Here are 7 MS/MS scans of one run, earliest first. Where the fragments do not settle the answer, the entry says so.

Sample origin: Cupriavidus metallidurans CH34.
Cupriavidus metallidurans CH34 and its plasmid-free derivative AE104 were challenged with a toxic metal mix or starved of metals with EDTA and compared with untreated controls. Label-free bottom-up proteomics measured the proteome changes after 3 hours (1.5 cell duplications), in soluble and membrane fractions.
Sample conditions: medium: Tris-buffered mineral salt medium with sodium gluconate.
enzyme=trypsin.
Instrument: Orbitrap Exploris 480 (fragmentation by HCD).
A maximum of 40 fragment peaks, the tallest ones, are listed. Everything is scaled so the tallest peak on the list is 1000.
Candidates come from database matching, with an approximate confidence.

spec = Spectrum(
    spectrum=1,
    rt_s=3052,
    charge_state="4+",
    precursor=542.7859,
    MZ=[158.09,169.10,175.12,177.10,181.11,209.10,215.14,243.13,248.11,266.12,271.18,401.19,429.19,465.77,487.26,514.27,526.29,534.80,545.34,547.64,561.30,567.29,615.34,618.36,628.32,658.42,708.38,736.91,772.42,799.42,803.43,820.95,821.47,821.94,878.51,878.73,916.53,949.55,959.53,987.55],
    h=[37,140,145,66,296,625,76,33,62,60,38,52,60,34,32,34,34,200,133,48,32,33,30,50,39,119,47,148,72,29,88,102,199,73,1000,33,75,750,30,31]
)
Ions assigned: 158.09: y1-NH3 | 175.12: y1 | 215.14: a2 | 243.13: b2 | 271.18: y2-NH3 | 514.27: y9-NH3²⁺ | 547.64: y15³⁺ | 615.34: y10²⁺ | 736.91: y13²⁺ | 772.42: y14²⁺ | 820.95: y15²⁺
First choice: LEGNNPAGSVK(cam)DRPAVSMIR
Match probability: 35%

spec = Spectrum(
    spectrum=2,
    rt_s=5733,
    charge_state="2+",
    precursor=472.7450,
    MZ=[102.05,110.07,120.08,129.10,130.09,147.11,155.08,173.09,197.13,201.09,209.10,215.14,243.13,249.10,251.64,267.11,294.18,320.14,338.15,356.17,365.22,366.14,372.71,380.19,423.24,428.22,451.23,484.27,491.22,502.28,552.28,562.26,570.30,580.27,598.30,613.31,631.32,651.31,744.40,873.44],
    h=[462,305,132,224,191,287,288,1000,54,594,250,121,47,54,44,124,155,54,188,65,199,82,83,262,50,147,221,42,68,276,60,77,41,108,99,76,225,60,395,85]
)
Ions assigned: 102.05: imm(E) | 110.07: imm(H) | 120.08: imm(F) | 129.10: y1-H2O | 130.09: y1-NH3 | 147.11: y1 | 173.09: a2 | 201.09: b2 | 209.10: int HA | 215.14: int EL-CO | 243.13: int EL | 249.10: int EH-H2O | 251.64: y4²⁺ | 267.11: int EH | 294.18: y2 | 320.14: int EHA-H2O | 338.15: int EHA | 356.17: int HAF | 365.22: y3 | 372.71: y6²⁺ | 380.19: int LEH | 428.22: y7-H2O²⁺ | 451.23: int LEHA | 484.27: y4-H2O | 502.28: y4 | 552.28: a5 | 562.26: b5-H2O | 580.27: b5 | 613.31: y5-H2O | 631.32: y5 | 651.31: b6 | 744.40: y6 | 873.44: y7
First choice: AELEHAFK
Match probability: 99%

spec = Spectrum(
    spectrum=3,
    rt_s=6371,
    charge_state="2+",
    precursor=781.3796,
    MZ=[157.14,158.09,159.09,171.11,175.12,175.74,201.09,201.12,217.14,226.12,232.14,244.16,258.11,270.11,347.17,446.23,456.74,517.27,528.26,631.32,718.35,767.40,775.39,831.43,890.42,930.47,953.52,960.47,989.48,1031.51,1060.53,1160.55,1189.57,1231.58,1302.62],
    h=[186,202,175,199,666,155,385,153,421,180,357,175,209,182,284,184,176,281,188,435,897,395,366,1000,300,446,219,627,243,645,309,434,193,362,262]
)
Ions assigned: 158.09: y1-NH3 | 175.12: y1 | 217.14: a2 | 232.14: y2 | 347.17: y3 | 775.39: y7 | 890.42: y8 | 989.48: y9 | 1060.53: y10 | 1189.57: y11
First choice: MLQEAVDSLLDN(deam)GR
Match probability: 99%

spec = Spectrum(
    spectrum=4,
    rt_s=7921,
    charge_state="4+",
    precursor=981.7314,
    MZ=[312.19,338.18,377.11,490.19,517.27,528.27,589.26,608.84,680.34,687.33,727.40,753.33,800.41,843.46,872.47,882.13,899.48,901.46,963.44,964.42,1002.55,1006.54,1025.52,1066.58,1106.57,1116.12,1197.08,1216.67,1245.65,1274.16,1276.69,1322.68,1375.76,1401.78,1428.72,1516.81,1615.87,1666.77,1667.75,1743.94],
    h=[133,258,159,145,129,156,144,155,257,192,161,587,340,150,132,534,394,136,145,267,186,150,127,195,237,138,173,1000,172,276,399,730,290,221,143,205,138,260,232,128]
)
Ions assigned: 680.34: b14²⁺ | 687.33: b7 | 800.41: b8 | 899.48: b9 | 1197.08: y20²⁺ | 1666.77: y13
First choice: KADGSLDLVSTSNAATPLTTDAKPLLTC(cam)DVWEHAYY
Match probability: 60%

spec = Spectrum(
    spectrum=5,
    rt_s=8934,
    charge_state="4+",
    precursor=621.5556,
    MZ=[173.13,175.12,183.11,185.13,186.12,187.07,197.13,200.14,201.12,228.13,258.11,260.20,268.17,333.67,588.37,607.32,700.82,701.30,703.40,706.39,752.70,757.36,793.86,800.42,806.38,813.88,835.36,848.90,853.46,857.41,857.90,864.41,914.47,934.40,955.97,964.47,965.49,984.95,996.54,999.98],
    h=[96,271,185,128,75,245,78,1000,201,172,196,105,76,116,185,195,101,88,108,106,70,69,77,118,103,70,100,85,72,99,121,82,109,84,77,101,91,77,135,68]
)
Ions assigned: 173.13: int LS-CO | 183.11: int LS-H2O | 185.13: int IA | 187.07: int AD | 200.14: a2 | 201.12: int LS | 228.13: b2 | 258.11: int ADA | 260.20: y2 | 588.37: y6 | 700.82: y13²⁺ | 703.40: y7 | 757.36: y14²⁺ | 813.88: y15²⁺ | 848.90: y16-NH3²⁺ | 857.41: y16²⁺ | 955.97: y18-NH3²⁺ | 964.47: y18²⁺ | 999.98: y19²⁺
First choice: NIADAATLSLIAEEC(cam)GLDGASLLK and a calcium ion in place of two protons (+37.947 Da), position not fixed by the fragments
Match probability: 40%

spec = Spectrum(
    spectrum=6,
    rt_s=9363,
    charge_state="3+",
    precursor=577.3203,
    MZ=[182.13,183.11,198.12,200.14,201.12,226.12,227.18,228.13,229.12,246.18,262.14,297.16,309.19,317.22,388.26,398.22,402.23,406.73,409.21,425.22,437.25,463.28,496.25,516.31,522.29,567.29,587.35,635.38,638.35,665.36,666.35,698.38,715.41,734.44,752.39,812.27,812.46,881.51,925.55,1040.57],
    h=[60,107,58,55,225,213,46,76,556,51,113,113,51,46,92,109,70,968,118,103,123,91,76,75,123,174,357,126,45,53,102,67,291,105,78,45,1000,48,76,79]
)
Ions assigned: 200.14: a2 | 228.13: b2 | 262.14: y2 | 309.19: b3-H2O | 409.21: y3 | 437.25: b4-H2O | 522.29: y4 | 635.38: y5 | 638.35: y11²⁺ | 665.36: b6-H2O | 666.35: b6-NH3 | 734.44: y6 | 752.39: b7 | 881.51: y7
First choice: QVVQLDS(-h2o)PFVLLFDK
Match probability: 55%
Competing matches: QVVQLD(-h2o)SPFVLLFDK 30%
The doubt is over which residue is modified.

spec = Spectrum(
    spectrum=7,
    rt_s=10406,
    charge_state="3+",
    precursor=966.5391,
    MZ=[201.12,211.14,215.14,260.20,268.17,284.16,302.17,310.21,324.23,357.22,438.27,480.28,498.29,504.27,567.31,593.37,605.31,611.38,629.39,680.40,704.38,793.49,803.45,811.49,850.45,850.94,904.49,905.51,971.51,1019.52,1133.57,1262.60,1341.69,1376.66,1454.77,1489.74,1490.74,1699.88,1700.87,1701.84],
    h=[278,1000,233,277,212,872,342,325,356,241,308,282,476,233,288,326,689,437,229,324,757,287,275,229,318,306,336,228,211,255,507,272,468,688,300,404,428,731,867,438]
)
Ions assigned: 201.12: int LS | 211.14: int PI | 215.14: int TL | 260.20: y2 | 284.16: b3-H2O | 302.17: b3 | 310.21: int VPI | 324.23: int PII | 438.27: int PIIN | 498.29: b5-H2O | 504.27: y4 | 567.31: int PIINE | 605.31: y5 | 611.38: b6-H2O | 629.39: b6 | 704.38: y6 | 803.45: y7 | 811.49: b8-H2O | 850.45: y15²⁺ | 904.49: y8 | 1019.52: y9 | 1133.57: y10 | 1262.60: y11 | 1376.66: y12 | 1489.74: y13 | 1490.74: y13+i | 1699.88: y15
First choice: STLLTLLSLGVVPIINENDTVVTDEIK with an M+1 precursor
Match probability: 55%